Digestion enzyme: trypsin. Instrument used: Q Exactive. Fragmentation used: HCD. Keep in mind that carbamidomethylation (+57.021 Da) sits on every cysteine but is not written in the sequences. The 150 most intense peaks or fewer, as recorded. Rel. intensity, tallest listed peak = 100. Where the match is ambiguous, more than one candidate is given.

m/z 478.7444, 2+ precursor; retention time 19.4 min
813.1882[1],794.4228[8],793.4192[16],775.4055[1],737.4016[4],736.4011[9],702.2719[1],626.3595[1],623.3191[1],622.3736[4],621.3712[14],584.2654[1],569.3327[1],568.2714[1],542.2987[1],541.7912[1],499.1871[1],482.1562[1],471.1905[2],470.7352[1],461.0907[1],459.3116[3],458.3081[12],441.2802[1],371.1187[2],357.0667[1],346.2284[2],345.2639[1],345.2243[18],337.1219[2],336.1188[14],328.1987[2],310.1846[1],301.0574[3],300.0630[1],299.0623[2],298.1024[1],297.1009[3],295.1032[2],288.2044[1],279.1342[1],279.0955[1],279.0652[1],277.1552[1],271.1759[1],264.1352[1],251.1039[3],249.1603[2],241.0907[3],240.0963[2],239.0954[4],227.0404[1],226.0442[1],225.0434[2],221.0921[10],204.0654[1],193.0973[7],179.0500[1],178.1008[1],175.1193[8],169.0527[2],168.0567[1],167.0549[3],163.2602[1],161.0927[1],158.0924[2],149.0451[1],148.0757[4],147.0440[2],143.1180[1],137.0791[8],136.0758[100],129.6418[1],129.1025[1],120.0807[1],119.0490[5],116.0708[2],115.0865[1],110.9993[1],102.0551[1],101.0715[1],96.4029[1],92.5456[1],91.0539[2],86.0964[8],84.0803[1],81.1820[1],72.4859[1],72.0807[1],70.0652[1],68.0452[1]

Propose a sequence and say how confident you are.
{"YGDYIGIR": "confident"}

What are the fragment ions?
{"86.0964": "immonium L/I", "136.0758": "immonium Y", "137.0791": "immonium Y isotope", "158.0924": "y1-NH3+", "175.1193": "y1+", "193.0973": "a2+", "221.0921": "b2+", "249.1603": "int(YI-CO)", "251.1039": "int(DY-CO)", "271.1759": "y2-NH3+", "277.1552": "int(YI)", "279.0955": "int(DY)", "288.2044": "y2+", "328.1987": "y3-NH3+", "336.1188": "b3+", "337.1219": "b3+ isotope", "345.2243": "y3+", "346.2284": "y3+ isotope", "441.2802": "y4-NH3+", "458.3081": "y4+", "459.3116": "y4+ isotope", "471.1905": "a4+", "499.1871": "b4+", "621.3712": "y5+", "622.3736": "y5+ isotope", "736.4011": "y6+", "737.4016": "y6+ isotope", "775.4055": "y7-H2O+", "793.4192": "y7+", "794.4228": "y7+ isotope"}